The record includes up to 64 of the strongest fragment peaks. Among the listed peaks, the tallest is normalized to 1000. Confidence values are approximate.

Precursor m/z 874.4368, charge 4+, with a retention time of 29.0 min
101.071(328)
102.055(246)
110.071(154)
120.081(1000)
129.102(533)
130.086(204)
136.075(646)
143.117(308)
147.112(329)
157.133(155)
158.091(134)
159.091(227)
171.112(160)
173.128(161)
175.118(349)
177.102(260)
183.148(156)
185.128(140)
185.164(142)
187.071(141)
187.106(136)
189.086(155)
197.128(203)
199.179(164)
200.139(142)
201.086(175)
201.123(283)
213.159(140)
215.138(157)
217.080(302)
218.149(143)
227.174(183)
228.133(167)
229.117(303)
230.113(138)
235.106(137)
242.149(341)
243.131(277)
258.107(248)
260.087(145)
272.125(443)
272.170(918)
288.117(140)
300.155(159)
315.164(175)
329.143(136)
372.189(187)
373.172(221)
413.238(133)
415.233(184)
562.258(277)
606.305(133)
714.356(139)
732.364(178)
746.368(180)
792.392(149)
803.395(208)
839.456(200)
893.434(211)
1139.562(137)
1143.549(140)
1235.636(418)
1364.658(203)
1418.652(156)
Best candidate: [+57.0215]-FQSAAIGALQEASEAYLVGLFEDTNLC[+57.0215]AIHAK [very weak]
Precursor neutral mass: 3493.718 Da
Marked peaks:
101.071(328) = imm(Q)
102.055(246) = imm(E)
110.071(154) = imm(H)
120.081(1000) = imm(F)
129.102(533) = y1-H2O
130.086(204) = y1-NH3
136.075(646) = imm(Y)
143.117(308) = unknown
147.112(329) = y1
157.133(155) = unknown
158.091(134) = unknown
159.091(227) = unknown
171.112(160) = unknown
173.128(161) = unknown
175.118(349) = unknown
177.102(260) = a1
183.148(156) = unknown
185.128(140) = unknown
185.164(142) = unknown
187.071(141) = unknown
187.106(136) = unknown
189.086(155) = unknown
197.128(203) = unknown
199.179(164) = unknown
200.139(142) = y2-H2O
201.086(175) = unknown
201.123(283) = y2-NH3
213.159(140) = unknown
215.138(157) = unknown
217.080(302) = unknown
218.149(143) = y2
227.174(183) = unknown
228.133(167) = unknown
229.117(303) = unknown
230.113(138) = int SAA
235.106(137) = unknown
242.149(341) = int AIG
243.131(277) = unknown
258.107(248) = unknown
260.087(145) = unknown
272.125(443) = unknown
272.170(918) = unknown
288.117(140) = int EAS
300.155(159) = unknown
315.164(175) = unknown
329.143(136) = int QEA
372.189(187) = unknown
373.172(221) = unknown
413.238(133) = unknown
415.233(184) = unknown
562.258(277) = b5
606.305(133) = unknown
714.356(139) = b7-H2O
732.364(178) = b7
746.368(180) = unknown
792.392(149) = unknown
803.395(208) = b8
839.456(200) = unknown
893.434(211) = unknown
1139.562(137) = unknown
1143.549(140) = unknown
1235.636(418) = unknown
1364.658(203) = unknown
1418.652(156) = y12

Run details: The enzyme used for digestion was trypsin. Acquisition: HCD on Q Exactive HF.